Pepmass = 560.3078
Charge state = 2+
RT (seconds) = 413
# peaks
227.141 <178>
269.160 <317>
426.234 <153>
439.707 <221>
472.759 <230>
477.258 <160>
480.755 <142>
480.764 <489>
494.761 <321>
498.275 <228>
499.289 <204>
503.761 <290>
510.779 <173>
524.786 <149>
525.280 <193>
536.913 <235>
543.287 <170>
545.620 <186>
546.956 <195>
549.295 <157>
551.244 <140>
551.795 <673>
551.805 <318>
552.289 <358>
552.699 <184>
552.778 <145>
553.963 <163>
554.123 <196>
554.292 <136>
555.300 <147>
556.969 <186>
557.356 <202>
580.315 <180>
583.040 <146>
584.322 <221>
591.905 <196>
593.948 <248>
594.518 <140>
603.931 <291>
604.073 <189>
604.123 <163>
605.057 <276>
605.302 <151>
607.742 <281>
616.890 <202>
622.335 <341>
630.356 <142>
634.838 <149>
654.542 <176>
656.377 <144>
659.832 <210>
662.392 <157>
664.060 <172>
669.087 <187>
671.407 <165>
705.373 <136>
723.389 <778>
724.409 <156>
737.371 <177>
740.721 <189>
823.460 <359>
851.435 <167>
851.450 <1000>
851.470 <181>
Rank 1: AGVRNPQQHL, confident, 99%
Mods: none
Formula: C47H78N18O14
Theoretical neutral mass: 1118.5945 Da
Precursor mass error: +5.9 ppm
Share of listed intensity explained: 32%
Bond coverage: 6 of 9
Source protein: Polyadenylate-binding protein 1 (Pabpc1, P29341)
Residues: 515-524
Residues the ladder does not order: G2-N5
Interpreted peaks:
* 269.16 = y2
* 525.28 = y4
* 622.34 = y5
* 524.79 = y9 2+
* 498.28 = b5
* 723.39 = b7
* 851.45 = b8
* 426.23 = b8 2+
* 494.76 = b9 2+
* 605.30 = y5-NH3
* 705.37 = b7-H2O
* 823.46 = a8
* 551.80 = precursor-NH3 2+

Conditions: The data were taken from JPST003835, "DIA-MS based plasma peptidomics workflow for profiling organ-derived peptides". The sample is from Mus musculus. Experimental condition: material: liver; extract: endogenous peptide extract. No protease digestion was performed before the peptides were measured. Mass spectrometer used: timsTOF HT.